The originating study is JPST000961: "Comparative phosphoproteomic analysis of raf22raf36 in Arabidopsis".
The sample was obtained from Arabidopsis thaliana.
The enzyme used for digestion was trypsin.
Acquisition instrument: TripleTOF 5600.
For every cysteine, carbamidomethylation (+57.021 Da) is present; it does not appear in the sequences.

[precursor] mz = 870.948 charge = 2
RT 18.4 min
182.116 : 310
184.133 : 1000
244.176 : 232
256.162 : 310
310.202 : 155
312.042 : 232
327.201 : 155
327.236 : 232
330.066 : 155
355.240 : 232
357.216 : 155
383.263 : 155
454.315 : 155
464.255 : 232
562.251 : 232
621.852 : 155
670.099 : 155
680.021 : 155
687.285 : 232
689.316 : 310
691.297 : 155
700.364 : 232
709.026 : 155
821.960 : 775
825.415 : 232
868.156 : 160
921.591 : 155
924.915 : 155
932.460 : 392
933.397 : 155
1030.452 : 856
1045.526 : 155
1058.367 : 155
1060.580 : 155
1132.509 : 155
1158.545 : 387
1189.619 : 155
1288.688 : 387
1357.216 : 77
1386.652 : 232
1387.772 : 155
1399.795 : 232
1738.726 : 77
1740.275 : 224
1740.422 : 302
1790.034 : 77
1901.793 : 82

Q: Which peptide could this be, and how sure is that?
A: ALAVVEKPIEEHT[Phospho]PK [confident, 99%]

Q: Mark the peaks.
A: y8 (1030.45); precursor-H3PO4++ (821.96); y9 (1158.55); y11-H3PO4 (1288.69); b3 (256.16); y4-H3PO4 (464.26); y11 (1386.65); y3-H3PO4 (327.20); int(LAVV) (383.26); y7 (933.40); y9-H3PO4 (1060.58); y10-H3PO4 (1189.62)

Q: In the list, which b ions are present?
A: b3.

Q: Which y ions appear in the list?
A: y7, y8, y9 and y11.

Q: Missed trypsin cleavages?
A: Missed sites: 0.

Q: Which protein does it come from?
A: Remorin (DBP, O80837), residues 46 to 60.